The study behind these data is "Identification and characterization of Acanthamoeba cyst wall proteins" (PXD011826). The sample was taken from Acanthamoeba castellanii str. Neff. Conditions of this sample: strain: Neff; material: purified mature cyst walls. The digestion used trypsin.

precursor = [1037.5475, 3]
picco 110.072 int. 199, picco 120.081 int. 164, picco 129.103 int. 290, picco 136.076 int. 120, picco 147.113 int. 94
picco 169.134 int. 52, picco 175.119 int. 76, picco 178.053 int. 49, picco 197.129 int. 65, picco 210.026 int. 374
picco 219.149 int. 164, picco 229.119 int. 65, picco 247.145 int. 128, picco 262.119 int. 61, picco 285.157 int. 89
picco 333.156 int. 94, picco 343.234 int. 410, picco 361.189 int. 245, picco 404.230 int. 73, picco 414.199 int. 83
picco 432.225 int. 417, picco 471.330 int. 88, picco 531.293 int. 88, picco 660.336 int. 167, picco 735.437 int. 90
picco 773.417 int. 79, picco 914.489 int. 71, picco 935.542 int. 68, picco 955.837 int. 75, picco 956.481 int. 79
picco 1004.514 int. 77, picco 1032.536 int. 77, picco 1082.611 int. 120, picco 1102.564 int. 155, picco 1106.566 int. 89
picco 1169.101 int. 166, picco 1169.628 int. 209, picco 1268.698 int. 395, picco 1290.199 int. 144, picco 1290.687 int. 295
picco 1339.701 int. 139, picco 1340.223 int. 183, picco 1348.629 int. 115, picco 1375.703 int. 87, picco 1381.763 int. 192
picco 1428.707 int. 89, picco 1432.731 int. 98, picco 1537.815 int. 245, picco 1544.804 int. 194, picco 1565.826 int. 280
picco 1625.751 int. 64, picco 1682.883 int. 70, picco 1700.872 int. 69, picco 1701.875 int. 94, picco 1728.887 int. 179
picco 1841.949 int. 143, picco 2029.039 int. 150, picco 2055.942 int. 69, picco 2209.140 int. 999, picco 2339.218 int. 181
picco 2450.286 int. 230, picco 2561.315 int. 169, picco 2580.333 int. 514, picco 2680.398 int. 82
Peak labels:
y1 +K 147.113
y3 +PV 343.234
y4 +K 471.330
y6 +TY 735.437
y8 +SI 935.542
y9 +F 1082.611
y11 +GE 1268.698
y12 +L 1381.763
y19 2209.140
y20^2+ +K 1169.101
y21 +I 2450.286
y22^2+ +E 1290.199
y23^2+ +V 1339.701
b2 +VF 247.145
b3 +N 361.189
b4 +A 432.225
b5 +V 531.293
b6 +E 660.336
b7 +I 773.417
b14 1565.826
b15 +Y 1728.887
b16 +L 1841.949
b25^2+ 1432.731
y1-H2O 129.103
y22-H2O 2561.315
b24-NH3^2+ 1375.703
a2 219.149
a4 404.230
a14 1537.815
internal PV-CO 169.134
internal PV 197.129
internal VE 229.119
internal FN 262.119
internal NAV 285.157
internal FNA 333.156
internal NAVE 414.199
imm. H 110.072
imm. F 120.081
imm. Y 136.076
Best hit: VFNAVEIKPEMIGHYLGEFSITYKPVK selected as M+1 0.65